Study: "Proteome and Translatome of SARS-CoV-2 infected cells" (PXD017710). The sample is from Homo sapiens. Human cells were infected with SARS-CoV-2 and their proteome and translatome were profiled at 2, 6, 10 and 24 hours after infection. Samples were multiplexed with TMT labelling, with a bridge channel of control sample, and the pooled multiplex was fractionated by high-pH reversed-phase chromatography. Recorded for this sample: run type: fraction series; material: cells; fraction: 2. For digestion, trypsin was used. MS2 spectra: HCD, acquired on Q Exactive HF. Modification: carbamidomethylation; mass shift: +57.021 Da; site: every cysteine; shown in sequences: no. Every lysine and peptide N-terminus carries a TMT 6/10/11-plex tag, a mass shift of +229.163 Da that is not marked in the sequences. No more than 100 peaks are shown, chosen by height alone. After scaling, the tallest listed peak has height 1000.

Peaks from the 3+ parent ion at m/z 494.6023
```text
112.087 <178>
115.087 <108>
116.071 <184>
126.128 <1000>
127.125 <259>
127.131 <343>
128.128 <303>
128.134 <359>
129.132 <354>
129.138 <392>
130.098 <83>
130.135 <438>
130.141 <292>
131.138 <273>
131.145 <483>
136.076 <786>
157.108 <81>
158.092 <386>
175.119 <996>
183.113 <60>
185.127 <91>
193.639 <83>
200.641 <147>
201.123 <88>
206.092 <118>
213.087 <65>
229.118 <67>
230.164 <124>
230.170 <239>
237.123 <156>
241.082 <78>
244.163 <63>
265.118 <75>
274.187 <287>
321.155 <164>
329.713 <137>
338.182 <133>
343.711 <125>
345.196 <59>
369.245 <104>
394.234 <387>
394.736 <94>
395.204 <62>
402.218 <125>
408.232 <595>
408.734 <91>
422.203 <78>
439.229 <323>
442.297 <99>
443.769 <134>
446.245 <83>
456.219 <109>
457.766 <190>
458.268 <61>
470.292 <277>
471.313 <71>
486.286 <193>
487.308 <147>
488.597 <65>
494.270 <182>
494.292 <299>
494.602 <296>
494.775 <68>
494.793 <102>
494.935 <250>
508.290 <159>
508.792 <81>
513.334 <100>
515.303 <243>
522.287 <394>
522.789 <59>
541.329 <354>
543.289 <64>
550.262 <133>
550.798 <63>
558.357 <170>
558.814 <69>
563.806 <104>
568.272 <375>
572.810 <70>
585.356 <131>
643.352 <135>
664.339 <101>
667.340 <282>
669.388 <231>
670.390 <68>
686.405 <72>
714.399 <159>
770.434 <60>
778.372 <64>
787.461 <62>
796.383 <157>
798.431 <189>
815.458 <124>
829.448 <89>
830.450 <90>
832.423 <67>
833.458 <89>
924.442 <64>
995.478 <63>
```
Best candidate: RTAQEVETYR (prob. 99%)
Mods: only the fixed ones
Elemental formula: C60[13C]4H105N18[15N]O21
Monoisotopic mass: 1480.7837 Da
Mass error: +0.9 ppm
Species: Homo sapiens
Observed mass: 1480.785 Da
Residues the ladder does not order: none
Marked peaks: tag reporter (126.128), y1 (175.119), imm. Y (136.076), b5(2+) (408.232), tag reporter (131.145), tag reporter (130.135), b7(2+) (522.287), tag reporter (129.138), y1-17 (158.092), y4 (568.272), tag reporter (128.134), b3-17 (541.329), tag reporter (129.132), tag reporter (127.131), y3 (439.229), tag reporter (128.128), parent(3+) (494.602), tag reporter (130.141), y5 (667.340), b2-17 (470.292), tag reporter (131.138), tag reporter (127.125), parent(3+)+i (494.935), intact tag (230.170), b4-17 (669.388), b6(2+) (457.766), b5-17 (798.431), imm. R-17 (112.087), b3 (558.357), y2-17 (321.155), y6 (796.383), TY-28 internal (237.123), y4-18 (550.262), y2 (338.182), b4(2+) (343.711), b5 (815.458), b8-18(2+) (563.806), b5(2+)+i (408.734), EV-28 internal (201.123), b1(2+) (193.639), y1-18 (157.108), y3-17 (422.203), TY internal (265.118), b8(2+) (572.810), b4-17+i (670.390), EV internal (229.118), parent-18(3+) (488.597), y6-18 (778.372), y7 (924.442), b2(2+) (244.163), y8 (995.478), a5 (787.461), b6(2+)+i (458.268), b7(2+)+i (522.789)